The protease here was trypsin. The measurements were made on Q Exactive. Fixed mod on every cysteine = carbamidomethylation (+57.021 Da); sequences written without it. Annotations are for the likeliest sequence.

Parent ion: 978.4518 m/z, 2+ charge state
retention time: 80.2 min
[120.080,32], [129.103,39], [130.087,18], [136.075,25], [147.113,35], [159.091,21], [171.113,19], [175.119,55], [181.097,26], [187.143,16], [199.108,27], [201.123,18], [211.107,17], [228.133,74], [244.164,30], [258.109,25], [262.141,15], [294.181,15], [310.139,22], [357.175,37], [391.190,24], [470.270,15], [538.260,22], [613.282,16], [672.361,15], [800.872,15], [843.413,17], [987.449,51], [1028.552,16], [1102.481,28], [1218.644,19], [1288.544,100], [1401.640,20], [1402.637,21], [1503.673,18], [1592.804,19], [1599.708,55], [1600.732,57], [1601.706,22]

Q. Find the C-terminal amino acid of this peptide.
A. It is arginine (R).

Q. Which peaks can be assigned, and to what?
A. 175.119 y1 +R | 391.190 y3 +SE | 538.260 y4 +F | 843.413 y7 +SAF | 987.449 y9 +GS | 1102.481 y10 +D | 1288.544 y12 +GE | 1401.640 y13 +L | 1599.708 y15 +PT | 228.133 b2 +VQ | 357.175 b3 +E | 211.107 b2-NH3 | 171.113 LG internal | 181.097 PT-H2O internal | 199.108 PT internal | 258.109 QE internal | 613.282 PTLGED internal | 120.080 imm. F | 1402.637 y13 M+1

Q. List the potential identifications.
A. VQEPTLGEDGSSAFFSER
Posterior probability: 99%
Next best: none

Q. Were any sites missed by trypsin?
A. No site was missed.